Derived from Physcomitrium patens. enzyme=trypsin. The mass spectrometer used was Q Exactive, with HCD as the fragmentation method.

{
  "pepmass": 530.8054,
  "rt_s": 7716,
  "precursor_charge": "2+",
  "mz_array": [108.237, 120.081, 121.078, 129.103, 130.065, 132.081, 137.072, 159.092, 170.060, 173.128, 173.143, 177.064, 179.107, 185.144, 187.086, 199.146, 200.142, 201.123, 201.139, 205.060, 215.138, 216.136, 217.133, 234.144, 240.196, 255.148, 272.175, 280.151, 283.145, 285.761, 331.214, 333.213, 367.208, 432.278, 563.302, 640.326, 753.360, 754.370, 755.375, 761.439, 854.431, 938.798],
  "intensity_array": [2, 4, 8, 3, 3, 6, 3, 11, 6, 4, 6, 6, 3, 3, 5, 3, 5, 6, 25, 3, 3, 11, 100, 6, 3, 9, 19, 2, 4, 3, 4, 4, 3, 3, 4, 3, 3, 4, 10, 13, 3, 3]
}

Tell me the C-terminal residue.
K = lysine.

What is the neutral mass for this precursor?
The value is 1059.596 Da, the product of (m/z − 1.00728) and 2.

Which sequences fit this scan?
WIESIVVSK
ID confidence: 99%
Not ruled out: none found

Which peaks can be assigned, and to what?
272.175: a2 | 761.439: y7 | 159.092: imm. W | 216.136: y2-H2O | 234.144: y2 | 333.213: y3 | 129.103: y1-H2O | 432.278: y4

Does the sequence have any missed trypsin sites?
Zero missed sites.

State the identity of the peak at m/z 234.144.
At m/z 234.144 the ion is y2, which denotes the last 2 residues (SK), charge 1+.

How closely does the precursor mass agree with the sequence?
Compared with the calculated m/z (530.8055), the error amounts to -0.2 ppm.

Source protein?
Sulfite oxidase (LOC112280833, A9T9U2), residues 227 to 235.